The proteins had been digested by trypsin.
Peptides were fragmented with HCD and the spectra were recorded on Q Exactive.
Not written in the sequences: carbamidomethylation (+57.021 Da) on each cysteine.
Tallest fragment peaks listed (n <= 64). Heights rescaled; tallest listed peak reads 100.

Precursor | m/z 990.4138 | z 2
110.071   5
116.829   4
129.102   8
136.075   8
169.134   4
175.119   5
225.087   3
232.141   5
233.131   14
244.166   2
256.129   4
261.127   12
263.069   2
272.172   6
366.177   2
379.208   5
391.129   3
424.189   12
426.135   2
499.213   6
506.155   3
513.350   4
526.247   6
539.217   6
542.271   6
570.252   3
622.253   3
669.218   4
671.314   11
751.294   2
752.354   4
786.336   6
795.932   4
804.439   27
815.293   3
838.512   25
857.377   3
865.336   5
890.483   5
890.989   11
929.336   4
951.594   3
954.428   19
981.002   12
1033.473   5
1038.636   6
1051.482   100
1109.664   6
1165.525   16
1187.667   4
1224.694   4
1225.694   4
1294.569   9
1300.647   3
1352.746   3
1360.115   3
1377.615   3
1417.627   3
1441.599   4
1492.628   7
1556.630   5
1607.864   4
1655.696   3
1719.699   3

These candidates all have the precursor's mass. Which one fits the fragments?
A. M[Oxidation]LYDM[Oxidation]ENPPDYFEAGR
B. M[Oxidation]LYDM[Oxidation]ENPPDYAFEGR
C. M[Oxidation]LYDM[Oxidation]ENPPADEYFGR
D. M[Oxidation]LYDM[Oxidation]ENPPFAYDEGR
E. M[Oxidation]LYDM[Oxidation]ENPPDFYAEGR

Option C.

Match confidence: 99%
What each peak is: 175.119 is y1 | 232.141 is y2 | 379.208 is y3 | 542.271 is y4 | 671.314 is y5 | 786.336 is y6 | 857.377 is y7 | 954.428 is y8 | 1051.482 is y9 | 526.247 is y9++ | 1165.525 is y10 | 1294.569 is y11 | 1441.599 is y12 | 1556.630 is y13 | 1719.699 is y14 | 261.127 is b2 | 424.189 is b3 | 539.217 is b4 | 815.293 is b6 | 929.336 is b7 | 1033.473 is y9-H2O | 1492.628 is y13-CH4SO | 1655.696 is y14-CH4SO | 622.253 is b5-CH4SO | 751.294 is b6-CH4SO | 865.336 is b7-CH4SO | 233.131 is a2 | 263.069 is internal-DM[Oxidation] | 391.129 is internal-M[Oxidation]EN | 426.135 is internal-YDM[Oxidation] | 506.155 is internal-DM[Oxidation]EN | 136.075 is imm. Y